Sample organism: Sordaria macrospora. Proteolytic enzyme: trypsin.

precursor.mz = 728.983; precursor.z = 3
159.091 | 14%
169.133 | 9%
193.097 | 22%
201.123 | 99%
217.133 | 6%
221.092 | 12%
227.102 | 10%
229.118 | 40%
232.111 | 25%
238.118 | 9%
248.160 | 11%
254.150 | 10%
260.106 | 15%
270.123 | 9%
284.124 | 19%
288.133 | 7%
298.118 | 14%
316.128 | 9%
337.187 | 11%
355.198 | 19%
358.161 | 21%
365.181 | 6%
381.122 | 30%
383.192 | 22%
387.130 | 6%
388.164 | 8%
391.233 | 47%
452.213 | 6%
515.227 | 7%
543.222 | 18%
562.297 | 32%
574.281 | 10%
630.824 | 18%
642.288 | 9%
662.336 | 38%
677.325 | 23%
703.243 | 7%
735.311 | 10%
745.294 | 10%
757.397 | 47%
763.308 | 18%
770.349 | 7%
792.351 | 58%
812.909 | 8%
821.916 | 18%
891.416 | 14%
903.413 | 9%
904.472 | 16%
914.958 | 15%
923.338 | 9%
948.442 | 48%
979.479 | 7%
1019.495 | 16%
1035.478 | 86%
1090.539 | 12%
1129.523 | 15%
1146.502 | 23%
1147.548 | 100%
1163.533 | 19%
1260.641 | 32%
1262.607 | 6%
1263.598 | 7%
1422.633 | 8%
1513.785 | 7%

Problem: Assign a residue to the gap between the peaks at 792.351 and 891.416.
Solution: The match is valine (V): gap 99.065, residue mass 99.068.

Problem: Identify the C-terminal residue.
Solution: Lysine, symbol K.

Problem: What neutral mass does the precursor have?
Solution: 2183.927 Da [(m/z − 1.00728) × 3].

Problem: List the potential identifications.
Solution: GYC(+57.02)PEGVC(+57.02)VQSGVDDGNPFK
P(correct): 99%

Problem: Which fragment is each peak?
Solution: 193.097: a2, 221.092: b2, 284.124: internal PEG, 381.122: b3, 383.192: internal PEGV, 387.130: internal C(+57.02)PE, 388.164: y7-NH3++, 391.233: y3, 543.222: internal PEGVC(+57.02), 562.297: y5, 642.288: internal PEGVC(+57.02)V, 677.325: y6, 735.311: a7, 745.294: b7-H2O, 763.308: b7, 792.351: y7, 891.416: y8, 923.338: b8, 948.442: y9, 1035.478: y10, 1146.502: y11-NH3, 1163.533: y11, 1262.607: y12, 1422.633: y13

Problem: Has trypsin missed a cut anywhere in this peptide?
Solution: None present.

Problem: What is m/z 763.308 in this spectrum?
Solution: m/z 763.308 is b7: the first 7 residues (GYCPEGV), charge 1+.

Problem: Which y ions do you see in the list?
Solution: y3, y5, y6, y7, y8, y9, y10, y11, y12 and y13.

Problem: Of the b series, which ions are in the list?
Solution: b2, b3, b7 and b8.